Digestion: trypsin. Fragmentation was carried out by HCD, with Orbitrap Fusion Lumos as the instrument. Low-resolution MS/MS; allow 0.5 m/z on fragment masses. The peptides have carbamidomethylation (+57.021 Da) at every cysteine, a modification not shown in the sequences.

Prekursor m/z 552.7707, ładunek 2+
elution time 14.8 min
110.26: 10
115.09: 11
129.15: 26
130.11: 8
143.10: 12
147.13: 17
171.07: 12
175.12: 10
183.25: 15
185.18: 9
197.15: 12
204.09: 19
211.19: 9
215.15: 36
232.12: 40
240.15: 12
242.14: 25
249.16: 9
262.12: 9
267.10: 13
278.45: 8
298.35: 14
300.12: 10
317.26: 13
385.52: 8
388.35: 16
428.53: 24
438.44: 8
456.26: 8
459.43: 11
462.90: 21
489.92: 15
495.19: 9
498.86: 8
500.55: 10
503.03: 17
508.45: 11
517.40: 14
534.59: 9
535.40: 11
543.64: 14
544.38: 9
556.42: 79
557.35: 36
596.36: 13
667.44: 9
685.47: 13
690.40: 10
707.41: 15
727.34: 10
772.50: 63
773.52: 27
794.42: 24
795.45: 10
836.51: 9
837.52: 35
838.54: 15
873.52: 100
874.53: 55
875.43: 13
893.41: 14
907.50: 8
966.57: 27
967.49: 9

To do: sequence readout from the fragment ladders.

Since the precursor at m/z 552.7707 has charge 2+, its neutral mass is 1103.527 Da.

With water plus a proton (19.018) as the starting point, the y ladder from the C-terminus reads:
y1 147.13: +128.11 = K/Q
y3 317.26: +170.13 = tentatively A + V, or G + L/I, order unknown
y4 388.35: +71.09 = A
y5 459.43: +71.08 = A
y6 556.42: +96.99 = P
y7 685.47: +129.05 = E
y8 772.50: +87.03 = S
y9 873.52: +101.02 = T
Step from the final y ion to the whole peptide (MH+): 231.01 = tentatively A + C(+57.02), order unknown

These steps get as far as {231.01}TSEPAA{170.13}(K/Q), leaving the gaps open.

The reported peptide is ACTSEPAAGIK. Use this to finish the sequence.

AC[Carbamidomethyl] weighs 231.068, for the gap of 231.01.
GI weighs 170.106, for the gap of 170.13.
Its calculated mass is 1103.528 Da, and the precursor gives 1103.527.

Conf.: near certain
Annotated peaks: y9 (873.52), y6 (556.42), y8 (772.50), y9 isotope (874.53), b2 (232.12), y6 isotope (557.35), y8 isotope (773.52), y1-18 (129.15), a2 (204.09), y1 (147.13), y4 (388.35), y10^2+ (517.40), y3 (317.26), y7 (685.47), y5 (459.43), y7-18 (667.44)